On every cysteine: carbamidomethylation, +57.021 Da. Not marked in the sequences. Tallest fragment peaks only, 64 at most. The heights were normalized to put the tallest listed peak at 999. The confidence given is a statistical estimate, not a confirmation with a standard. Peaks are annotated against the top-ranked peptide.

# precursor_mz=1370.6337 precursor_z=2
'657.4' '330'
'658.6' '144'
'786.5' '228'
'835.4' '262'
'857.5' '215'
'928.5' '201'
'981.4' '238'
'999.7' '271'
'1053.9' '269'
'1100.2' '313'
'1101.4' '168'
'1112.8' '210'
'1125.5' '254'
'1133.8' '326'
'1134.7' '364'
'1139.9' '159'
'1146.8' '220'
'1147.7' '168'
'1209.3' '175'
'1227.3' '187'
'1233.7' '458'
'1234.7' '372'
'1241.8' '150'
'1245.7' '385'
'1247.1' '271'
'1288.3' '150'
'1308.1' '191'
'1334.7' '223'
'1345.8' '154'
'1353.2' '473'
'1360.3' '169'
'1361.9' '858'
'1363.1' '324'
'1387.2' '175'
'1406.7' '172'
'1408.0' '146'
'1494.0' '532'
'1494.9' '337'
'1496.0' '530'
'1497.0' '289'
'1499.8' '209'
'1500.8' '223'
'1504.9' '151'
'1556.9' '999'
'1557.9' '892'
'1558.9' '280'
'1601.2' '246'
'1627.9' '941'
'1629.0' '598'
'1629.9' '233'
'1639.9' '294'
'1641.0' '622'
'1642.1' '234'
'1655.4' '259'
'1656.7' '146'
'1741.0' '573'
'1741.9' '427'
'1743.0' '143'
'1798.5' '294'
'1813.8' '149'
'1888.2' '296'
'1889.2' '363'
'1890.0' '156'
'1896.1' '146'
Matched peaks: y16 at 1556.9, y17 at 1627.9, y16 isotope at 1557.9, prec-H2O²⁺ at 1361.9, y17 isotope at 1629.0, y18 at 1741.0, y13 at 1233.7, y18 isotope at 1741.9, y13 isotope at 1234.7, y19 isotope at 1889.2, y7 at 657.4, y22²⁺ at 1133.8, y19 at 1888.2, y11 at 999.7, y21²⁺ at 1053.9, b7-H2O at 835.4, y8 at 786.5, y15 isotope at 1500.8, y12 at 1146.8, y9 at 857.5, y15 at 1499.8, y10 at 928.5, y12 isotope at 1147.7, y14-NH3 at 1345.8, y24²⁺ or b11 at 1241.8, y7 isotope at 658.6
Proposed sequence: EETDCFAFLAGHESFAAAEGAIGIAR
Chance of being right: 0.99
Formula: C120H178N32O40S; Calculated mass: 2739.2599 Da; Error: -2.6 ppm; Matched intensity: 51%; Protein: GGGtGRT protein (B2M23_11425, A0AAC9W3C5); Stretches of unproven order: E1-D4, F6-A7, H12-E13, G20-R26

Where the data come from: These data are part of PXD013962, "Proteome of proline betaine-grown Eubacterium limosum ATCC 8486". Taxon: Eubacterium limosum. The proteins were cleaved with trypsin. The measurements were made on Orbitrap Fusion. Expect fragment mass errors of up to 0.5 m/z.